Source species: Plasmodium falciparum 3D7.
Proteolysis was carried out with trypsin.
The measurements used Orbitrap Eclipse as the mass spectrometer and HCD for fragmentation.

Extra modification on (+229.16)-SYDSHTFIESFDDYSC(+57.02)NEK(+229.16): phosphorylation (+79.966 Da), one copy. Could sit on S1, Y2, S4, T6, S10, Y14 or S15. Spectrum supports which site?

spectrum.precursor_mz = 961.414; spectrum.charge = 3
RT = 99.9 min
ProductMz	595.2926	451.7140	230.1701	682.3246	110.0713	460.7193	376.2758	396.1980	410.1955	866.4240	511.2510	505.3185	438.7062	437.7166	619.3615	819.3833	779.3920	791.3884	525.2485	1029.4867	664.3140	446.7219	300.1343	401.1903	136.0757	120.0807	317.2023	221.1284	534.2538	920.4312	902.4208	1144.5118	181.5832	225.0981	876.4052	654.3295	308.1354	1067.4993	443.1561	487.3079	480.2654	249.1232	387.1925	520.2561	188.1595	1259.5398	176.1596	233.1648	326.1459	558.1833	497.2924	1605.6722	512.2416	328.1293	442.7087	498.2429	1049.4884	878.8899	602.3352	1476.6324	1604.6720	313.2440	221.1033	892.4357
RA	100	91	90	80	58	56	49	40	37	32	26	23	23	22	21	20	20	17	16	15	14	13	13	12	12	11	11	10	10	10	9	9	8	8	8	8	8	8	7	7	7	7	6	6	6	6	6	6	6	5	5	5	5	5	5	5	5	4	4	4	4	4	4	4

The ion evidence from b6^2 at 460.7193, b7^2 at 534.2538 and b6 at 920.4312 matches a modified S10 and not a modification on T6. When tested against y6 at 1029.4867, y7 at 1144.5118 and y8 at 1259.5398, the placement at S10 holds and the placement at Y14 does not. Localization to S10 is in line with y5 at 866.4240, y6 at 1029.4867 and y7 at 1144.5118; localization to S15 is not. The modified residue is S10: (+229.16)-SYDSHTFIES(+79.97)FDDYSC(+57.02)NEK(+229.16).

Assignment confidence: 0.98
Peak assignments: y1 (376.28) | y2 (505.32) | y3 (619.36) | y4 (779.39) | y5 (866.42) | y6 (1029.49) | y7 (1144.51) | y8 (1259.54) | b1 (317.20) | b2 (480.27) | b3 (595.29) | b4 (682.32) | b5 (819.38) | b5^2 (410.20) | b6 (920.43) | b6^2 (460.72) | b7 (1067.50) | b7^2 (534.25) | b10 (1476.63) | y2-H2O (487.31) | y3-NH3 (602.34) | y11-H3PO4 (1604.67) | b4-H2O (664.31) | b5-H2O^2 (401.19) | b6-H2O (902.42) | b6-H2O^2 (451.71) | b7-H2O (1049.49) | b7-H2O^2 (525.25) | b11-H2O (1605.67) | a4 (654.33) | a5 (791.39) | a6 (892.44) | internal TF-CO (221.13) | internal SH (225.10) | internal TF (249.12) | internal SHT-H2O (308.14) | internal SHT (326.15) | imm. H (110.07) | imm. F (120.08) | imm. Y (136.08) | tag ion (230.17)